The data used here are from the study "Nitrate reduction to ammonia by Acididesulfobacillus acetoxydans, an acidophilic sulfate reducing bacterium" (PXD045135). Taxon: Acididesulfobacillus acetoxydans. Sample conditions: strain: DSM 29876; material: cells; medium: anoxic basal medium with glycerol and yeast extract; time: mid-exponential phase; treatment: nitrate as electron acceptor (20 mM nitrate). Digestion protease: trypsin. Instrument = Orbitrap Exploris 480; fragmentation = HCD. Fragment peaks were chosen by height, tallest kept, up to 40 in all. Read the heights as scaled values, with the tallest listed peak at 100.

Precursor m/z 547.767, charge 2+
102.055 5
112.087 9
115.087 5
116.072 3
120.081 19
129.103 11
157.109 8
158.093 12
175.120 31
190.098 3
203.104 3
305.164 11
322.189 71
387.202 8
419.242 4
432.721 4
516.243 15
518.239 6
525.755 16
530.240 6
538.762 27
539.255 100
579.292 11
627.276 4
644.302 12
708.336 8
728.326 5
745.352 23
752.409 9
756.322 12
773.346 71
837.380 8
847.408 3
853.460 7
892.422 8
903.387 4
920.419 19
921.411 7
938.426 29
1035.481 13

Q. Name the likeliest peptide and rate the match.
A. RTEEQEFR, 99%

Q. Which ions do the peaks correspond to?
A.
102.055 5 imm. E
112.087 9 imm. R-NH3
115.087 5 ?
116.072 3 ?
120.081 19 imm. F
129.103 11 ?
157.109 8 y_1-H2O
158.093 12 y_1-NH3
175.120 31 y_1
190.098 3 ?
203.104 3 ?
305.164 11 y_2-NH3
322.189 71 y_2
387.202 8 b_3
419.242 4 ?
432.721 4 ?
516.243 15 b_4
518.239 6 ?
525.755 16 ?
530.240 6 ?
538.762 27 prec-H2O^2+
539.255 100 prec-NH3^2+
579.292 11 y_4
627.276 4 b_5-NH3
644.302 12 b_5
708.336 8 y_5
728.326 5 ?
745.352 23 a_6
752.409 9 ?
756.322 12 b_6-NH3
773.346 71 b_6
837.380 8 y_6
847.408 3 ?
853.460 7 ?
892.422 8 a_7
903.387 4 b_7-NH3
920.419 19 b_7
921.411 7 ?
938.426 29 y_7
1035.481 13 ?

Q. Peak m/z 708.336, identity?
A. m/z 708.336 represents y_5, namely the last 5 residues (EQEFR), charge 1+.